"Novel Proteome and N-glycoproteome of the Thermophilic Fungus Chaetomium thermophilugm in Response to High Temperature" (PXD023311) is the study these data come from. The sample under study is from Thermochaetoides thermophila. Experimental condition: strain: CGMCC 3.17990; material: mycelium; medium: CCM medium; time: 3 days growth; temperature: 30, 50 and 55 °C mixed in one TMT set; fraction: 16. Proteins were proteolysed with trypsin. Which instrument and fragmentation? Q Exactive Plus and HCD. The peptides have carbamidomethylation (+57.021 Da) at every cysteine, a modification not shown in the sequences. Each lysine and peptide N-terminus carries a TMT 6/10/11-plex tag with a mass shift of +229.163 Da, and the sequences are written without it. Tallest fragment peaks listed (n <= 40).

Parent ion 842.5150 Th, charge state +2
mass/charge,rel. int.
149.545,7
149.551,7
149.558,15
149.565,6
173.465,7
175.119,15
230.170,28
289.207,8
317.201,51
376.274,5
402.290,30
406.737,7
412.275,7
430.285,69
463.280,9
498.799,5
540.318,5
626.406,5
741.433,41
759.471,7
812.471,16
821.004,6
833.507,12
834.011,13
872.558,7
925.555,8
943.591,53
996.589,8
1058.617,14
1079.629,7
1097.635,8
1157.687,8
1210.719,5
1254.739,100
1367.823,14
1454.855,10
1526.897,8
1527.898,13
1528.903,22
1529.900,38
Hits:
1. SLPVDALATILSVR [99%]
Precursor mass error: +1.2 ppm | Cleavages seen: 11 of 13 | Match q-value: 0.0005 | Source protein: Letm1 RBD domain-containing protein (CTHT_0016190, G0S270) | Position in protein: 188-201 | Taxon: Chaetomium thermophilum | Residues the ladder does not order: L11-V13
Fragment annotation:
y12	1254.74
b2	430.29
y9	943.59
b1	317.20
b5	741.43
a2	402.29
intact tag	230.17
b6	812.47
y1	175.12
y10	1058.62
y13	1367.82
p-H2O++ isotope	834.01
p-H2O++	833.51
b8	996.59
b7	925.56
a1	289.21
b9	1097.64
y11	1157.69
y7	759.47
b9-H2O	1079.63
y8	872.56
b2-H2O	412.28
b10	1210.72
b4	626.41